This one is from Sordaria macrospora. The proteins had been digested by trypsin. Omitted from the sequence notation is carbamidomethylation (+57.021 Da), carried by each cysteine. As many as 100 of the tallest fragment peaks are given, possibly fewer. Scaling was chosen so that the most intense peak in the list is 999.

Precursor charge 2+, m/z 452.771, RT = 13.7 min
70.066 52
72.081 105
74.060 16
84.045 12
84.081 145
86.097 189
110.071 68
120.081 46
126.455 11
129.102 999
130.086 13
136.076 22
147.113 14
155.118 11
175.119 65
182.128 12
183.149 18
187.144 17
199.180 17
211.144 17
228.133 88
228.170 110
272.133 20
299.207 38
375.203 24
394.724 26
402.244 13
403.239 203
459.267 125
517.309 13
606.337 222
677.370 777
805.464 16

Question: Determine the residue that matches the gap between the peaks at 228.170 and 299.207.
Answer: The gap is 71.037, which matches alanine (A), residue mass 71.037.

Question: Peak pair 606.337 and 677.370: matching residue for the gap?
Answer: The gap equals 71.033 and corresponds to alanine (A), which has a residue mass of 71.037.

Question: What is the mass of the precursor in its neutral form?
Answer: M = (m/z − 1.00728) × 2 = 903.527 Da.

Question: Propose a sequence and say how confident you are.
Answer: {"VKAFGLNR": "confident"}

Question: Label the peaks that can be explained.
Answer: {"72.081": "immonium V", "84.081": "immonium K-NH3", "86.097": "immonium L/I", "120.081": "immonium F", "175.119": "y1", "211.144": "b2-NH3", "228.133": "int LN", "228.170": "b2", "272.133": "y2-NH3", "299.207": "b3", "394.724": "y7-NH3^2", "402.244": "y3", "403.239": "y7^2", "459.267": "y4", "606.337": "y5", "677.370": "y6", "805.464": "y7"}

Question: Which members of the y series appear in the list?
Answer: y1, y3, y4, y5, y6 and y7.

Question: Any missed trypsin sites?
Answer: 1, C-terminal to K2.

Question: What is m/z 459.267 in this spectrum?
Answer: For m/z 459.267, the assignment is y4: the last 4 residues (GLNR), charge 1+.

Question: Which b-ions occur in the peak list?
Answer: b2 and b3.